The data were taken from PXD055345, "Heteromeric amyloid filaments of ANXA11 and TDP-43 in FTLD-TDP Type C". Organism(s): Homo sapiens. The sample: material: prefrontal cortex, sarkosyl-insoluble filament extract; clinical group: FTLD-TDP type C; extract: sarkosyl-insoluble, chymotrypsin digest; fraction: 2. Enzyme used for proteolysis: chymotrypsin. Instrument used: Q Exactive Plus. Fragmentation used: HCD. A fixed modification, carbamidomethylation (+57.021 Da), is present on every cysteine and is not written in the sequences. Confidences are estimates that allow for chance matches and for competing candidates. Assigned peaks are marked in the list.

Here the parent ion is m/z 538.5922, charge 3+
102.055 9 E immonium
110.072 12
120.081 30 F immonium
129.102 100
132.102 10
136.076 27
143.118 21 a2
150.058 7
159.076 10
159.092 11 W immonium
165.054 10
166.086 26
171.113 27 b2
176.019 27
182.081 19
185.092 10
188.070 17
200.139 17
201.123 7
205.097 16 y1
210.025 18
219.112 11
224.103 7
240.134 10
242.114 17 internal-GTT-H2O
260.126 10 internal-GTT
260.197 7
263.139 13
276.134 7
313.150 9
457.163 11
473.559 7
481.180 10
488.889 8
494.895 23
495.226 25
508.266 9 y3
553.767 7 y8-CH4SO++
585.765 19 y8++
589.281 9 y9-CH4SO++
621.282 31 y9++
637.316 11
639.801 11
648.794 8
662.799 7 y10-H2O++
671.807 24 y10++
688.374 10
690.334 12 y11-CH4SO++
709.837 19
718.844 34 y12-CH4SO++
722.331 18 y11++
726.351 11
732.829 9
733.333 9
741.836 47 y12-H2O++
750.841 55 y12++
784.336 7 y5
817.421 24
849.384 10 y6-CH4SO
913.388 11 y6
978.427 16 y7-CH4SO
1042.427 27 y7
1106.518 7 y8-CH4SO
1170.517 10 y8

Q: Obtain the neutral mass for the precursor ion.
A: Neutral mass: 1612.755 Da; formula: (m/z − 1.00728) × 3.

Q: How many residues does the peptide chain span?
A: The peptide has 13 residues.

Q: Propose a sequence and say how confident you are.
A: LGTTAKEEM[Oxidation]ERFW 99%

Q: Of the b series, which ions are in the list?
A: b2.

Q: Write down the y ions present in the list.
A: y1, y3, y5, y6, y7, y8, y9, y10, y11 and y12.